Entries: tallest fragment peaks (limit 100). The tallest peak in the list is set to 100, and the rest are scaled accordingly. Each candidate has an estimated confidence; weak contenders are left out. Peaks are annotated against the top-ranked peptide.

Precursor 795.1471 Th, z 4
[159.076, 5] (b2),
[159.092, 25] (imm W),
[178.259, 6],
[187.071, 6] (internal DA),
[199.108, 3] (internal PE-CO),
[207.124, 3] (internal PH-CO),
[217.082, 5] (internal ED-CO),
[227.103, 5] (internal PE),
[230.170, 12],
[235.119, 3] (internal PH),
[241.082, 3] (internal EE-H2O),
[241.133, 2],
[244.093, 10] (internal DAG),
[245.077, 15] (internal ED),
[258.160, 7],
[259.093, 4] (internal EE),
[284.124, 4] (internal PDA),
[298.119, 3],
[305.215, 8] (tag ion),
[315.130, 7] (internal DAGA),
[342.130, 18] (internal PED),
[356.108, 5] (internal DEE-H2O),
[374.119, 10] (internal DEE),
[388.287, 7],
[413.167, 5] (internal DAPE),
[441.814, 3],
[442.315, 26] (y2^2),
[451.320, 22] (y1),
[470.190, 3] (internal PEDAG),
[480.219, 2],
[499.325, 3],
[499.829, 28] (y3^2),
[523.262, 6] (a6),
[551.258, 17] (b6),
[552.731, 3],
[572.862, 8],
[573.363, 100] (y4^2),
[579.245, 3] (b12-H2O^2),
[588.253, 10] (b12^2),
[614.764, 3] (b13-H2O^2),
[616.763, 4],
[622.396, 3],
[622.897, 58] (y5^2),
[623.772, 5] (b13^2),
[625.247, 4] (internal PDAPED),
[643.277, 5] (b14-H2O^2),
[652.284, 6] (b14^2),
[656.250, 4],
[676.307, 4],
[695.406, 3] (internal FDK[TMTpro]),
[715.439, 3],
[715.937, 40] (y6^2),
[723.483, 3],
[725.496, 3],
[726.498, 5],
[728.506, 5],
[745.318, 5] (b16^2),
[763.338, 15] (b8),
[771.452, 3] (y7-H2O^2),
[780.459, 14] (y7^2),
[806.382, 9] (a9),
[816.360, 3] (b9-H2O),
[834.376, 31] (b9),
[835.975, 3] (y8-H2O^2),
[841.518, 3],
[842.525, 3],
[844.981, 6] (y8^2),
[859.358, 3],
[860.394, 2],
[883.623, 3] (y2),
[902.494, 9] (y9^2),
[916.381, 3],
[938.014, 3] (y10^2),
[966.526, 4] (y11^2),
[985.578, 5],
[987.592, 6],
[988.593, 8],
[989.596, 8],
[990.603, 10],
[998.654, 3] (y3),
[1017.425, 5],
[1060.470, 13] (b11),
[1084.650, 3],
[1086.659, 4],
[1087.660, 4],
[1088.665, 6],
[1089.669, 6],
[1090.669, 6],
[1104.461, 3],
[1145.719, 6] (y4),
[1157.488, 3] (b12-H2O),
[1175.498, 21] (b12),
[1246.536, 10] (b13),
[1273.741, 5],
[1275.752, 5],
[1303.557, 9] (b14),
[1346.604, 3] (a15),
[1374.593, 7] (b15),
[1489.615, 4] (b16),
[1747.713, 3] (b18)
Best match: ASTGPHPDAPEDAGADEEWVFDK[TMTpro]K[TMTpro]
Match confidence: 99%
Not ruled out: none
Modifications: a TMTpro tag on K23 and a TMTpro tag on K24 | Elemental formula: C128[13C]14H211N31[15N]4O47 | From protein: Myosin-binding protein C, cardiac-type (Mybpc3, Q3UIK0) | Order not fixed by the main ion series: A1-S2, T3-H6, P7-D8, P10-E11

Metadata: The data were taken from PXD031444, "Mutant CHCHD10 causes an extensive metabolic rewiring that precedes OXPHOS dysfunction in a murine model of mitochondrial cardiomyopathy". The biological source of the sample is Mus musculus. Recorded for this sample: material: heart. The proteins were cleaved with trypsin. The fragmentation method was HCD, and the measurements were made on Orbitrap Fusion Lumos.